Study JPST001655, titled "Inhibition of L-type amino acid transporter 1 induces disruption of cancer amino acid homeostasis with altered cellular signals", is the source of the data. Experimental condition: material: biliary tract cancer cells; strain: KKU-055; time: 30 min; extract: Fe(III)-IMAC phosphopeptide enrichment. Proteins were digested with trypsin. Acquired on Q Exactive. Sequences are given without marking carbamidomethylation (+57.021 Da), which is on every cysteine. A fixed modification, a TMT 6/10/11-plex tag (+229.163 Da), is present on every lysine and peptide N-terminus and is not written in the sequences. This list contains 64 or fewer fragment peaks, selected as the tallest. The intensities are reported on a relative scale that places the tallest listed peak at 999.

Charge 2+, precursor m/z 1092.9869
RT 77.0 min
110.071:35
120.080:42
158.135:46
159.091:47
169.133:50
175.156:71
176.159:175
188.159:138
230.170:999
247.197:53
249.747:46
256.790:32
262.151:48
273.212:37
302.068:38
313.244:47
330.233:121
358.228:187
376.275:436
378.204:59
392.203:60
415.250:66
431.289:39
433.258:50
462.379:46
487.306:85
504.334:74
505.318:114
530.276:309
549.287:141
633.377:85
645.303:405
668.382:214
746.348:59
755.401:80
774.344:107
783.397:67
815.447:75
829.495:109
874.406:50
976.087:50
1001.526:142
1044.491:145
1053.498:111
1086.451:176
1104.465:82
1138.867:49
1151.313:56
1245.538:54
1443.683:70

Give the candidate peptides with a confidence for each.
1. QGDDEQS(ph)DWFYEK [90%]

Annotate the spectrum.
376.275 y1
505.318 y2
668.382 y3
815.447 y4
1001.526 y5
358.228 b1
415.250 b2
530.276 b3
645.303 b4
774.344 b5
487.306 y2-18
1086.451 b8-98
330.233 a1
746.348 a5
120.080 F immonium
159.091 W immonium
230.170 whole tag

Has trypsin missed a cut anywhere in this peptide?
Missed cleavages: none.

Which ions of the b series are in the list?
b1, b2, b3, b4 and b5.